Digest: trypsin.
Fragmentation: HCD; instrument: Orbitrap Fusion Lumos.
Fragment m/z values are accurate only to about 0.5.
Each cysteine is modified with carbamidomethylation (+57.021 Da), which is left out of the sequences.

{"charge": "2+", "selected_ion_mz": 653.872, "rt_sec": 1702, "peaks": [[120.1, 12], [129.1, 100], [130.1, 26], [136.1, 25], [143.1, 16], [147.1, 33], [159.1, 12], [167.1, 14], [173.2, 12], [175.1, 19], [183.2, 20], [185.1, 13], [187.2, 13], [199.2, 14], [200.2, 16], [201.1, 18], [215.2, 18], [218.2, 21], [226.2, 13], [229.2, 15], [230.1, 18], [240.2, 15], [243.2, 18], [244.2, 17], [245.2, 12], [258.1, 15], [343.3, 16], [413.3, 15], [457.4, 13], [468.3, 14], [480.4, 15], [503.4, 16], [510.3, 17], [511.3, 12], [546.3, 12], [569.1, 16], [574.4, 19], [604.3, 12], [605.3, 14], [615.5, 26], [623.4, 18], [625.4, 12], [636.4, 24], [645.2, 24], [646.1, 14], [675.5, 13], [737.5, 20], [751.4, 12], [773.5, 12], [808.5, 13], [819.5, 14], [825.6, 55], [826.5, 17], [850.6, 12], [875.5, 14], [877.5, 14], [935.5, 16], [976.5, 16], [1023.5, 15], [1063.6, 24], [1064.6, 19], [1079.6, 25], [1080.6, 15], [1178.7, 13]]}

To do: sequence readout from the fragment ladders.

With a charge of 2+, the precursor at m/z 653.872 amounts to 1305.729 Da as a neutral molecule.

y-ion series, C-terminus onward, starting at 19.018 (water plus a proton):
y1 147.1: +128.1 = K/Q
y2 218.2: +71.1 = A
y? 503.4: +285.2 = a gap that could be E + R, or V + W
y? 574.4: +71.0 = A
y? 737.5: +163.1 = Y
y? 850.6: +113.1 = L/I
y? 1079.6: +229.0 = a gap that could be D + N, or K/Q + T
y? 1178.7: +99.1 = V
End of the y ladder to MH+: 128.0 = K/Q

b series, N-terminal end first, starting from the mass of a proton (1.007):
b? 343.3: +342.3 = a gap that could be R + W
b? 457.4: +114.1 = N
b? 875.5: +418.1 = residues left unassigned
b? 976.5: +101.0 = T
Subtracting water and the last b ion from MH+: 312.2 = tentatively R + R

From b 343.3, y 1079.6 and the neutral mass: 115.2 = D
From b 875.5, y 503.4 and the neutral mass: 71.2 = A
From b 976.5, y 218.2 and the neutral mass: 113.0 = L/I

Assigned peptide KVDNLYAATLAK, theoretical mass 1305.729 Da. Note that the steps do not separate L from I or K from Q.

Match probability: 99%
Ions assigned:
mz,ion
129.1,y1-H2O
147.1,y1
1079.6,y10
136.1,Y immonium
645.2,precursor-H2O(2+)
218.2,y2
737.5,y7
574.4,y6
976.5,b9
200.2,a2 or y2-H2O
503.4,y5
343.3,b3
1080.6,y10 13C
875.5,b8
1178.7,y11
457.4,b4
850.6,y8